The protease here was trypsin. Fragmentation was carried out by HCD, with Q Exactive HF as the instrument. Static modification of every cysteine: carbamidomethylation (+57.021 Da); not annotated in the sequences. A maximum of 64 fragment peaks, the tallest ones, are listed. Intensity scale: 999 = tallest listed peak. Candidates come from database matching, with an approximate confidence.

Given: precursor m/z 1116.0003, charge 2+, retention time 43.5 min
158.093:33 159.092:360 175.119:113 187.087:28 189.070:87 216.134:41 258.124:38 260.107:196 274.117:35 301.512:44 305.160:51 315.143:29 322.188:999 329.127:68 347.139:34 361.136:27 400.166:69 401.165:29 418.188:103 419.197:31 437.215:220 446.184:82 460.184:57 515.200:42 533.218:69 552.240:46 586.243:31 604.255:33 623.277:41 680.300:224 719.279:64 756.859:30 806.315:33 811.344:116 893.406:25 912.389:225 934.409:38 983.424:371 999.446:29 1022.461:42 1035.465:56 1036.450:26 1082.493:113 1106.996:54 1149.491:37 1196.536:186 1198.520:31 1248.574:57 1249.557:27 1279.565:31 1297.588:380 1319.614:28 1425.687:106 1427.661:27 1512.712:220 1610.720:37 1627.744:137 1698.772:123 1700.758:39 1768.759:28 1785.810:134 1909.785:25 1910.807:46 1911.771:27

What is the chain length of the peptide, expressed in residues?
A total of 21 residues.

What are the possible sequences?
MGAWSADSKTNVATMGADDFR (very strong, 99%)

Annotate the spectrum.
- 158.093: y1-NH3
- 159.092: imm(W)
- 175.119: y1
- 189.070: b2
- 216.134: int SK
- 258.124: int AW
- 260.107: b3
- 274.117: int WS
- 305.160: y2-NH3
- 315.143: int GAW
- 322.188: y2
- 361.136: int SADS
- 418.188: a4
- 437.215: y3
- 446.184: b4
- 460.184: int WSAD
- 533.218: b5
- 552.240: y4
- 586.243: b6-H2O
- 604.255: b6
- 623.277: y5
- 680.300: y6
- 719.279: b7
- 756.859: y14++
- 806.315: b8
- 811.344: y7
- 893.406: y17++
- 912.389: y8
- 934.409: b9
- 983.424: y9
- 1035.465: b10
- 1082.493: y10
- 1106.996: precursor-H2O++
- 1149.491: b11
- 1196.536: y11
- 1248.574: b12
- 1279.565: y12-H2O
- 1297.588: y12
- 1319.614: b13
- 1425.687: y13
- 1512.712: y14
- 1610.720: y15-NH3
- 1627.744: y15
- 1698.772: y16
- 1785.810: y17